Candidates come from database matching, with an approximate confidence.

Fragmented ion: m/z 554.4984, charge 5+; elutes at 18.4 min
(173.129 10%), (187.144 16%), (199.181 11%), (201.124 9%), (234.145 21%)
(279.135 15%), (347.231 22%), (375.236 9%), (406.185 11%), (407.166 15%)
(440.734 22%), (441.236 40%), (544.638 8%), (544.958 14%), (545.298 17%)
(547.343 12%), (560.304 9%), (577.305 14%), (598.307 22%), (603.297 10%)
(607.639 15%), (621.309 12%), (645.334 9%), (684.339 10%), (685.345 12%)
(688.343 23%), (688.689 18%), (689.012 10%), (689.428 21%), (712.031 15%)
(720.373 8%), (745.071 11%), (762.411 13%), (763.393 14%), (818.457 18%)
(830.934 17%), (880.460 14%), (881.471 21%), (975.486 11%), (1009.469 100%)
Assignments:
| m/z | ion |
|---|---|
| 234.145 | y2 +SK |
| 347.231 | y3 +L |
| 547.343 | y5 +TV |
| 689.428 | y7 +AA |
| 818.457 | y8 +E |
| 406.185 | b4-H2O |
| 407.166 | b4-NH3 |
| 621.309 | b6-NH3 |
| 720.373 | b7-NH3 |
| 762.411 | b15-NH3²⁺ |
| 830.934 | b16-NH3²⁺ |
Best match: QGTHITVVAHSRPVGHC[Carbamidomethyl]LEAATVLSK - 60%
Observed mass: 2767.456 Da

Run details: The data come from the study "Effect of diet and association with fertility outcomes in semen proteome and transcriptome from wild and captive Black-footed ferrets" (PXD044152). Biological source: Mustela nigripes. Semen from wild and captive black-footed ferrets kept on different diets (wild prairie dog diet, control horsemeat diet, vitamin E supplemented diet, carcass diet) was profiled by proteomics and transcriptomics to explore links between diet, captivity and fertility. For proteomics, semen from animals of the same diet group was pooled because protein amounts were small. Conditions of this sample: material: semen (pooled by diet group); method: C18 nanoLC 60 min, Orbitrap Exploris 480, data-dependent acquisition. Digestion enzyme: trypsin.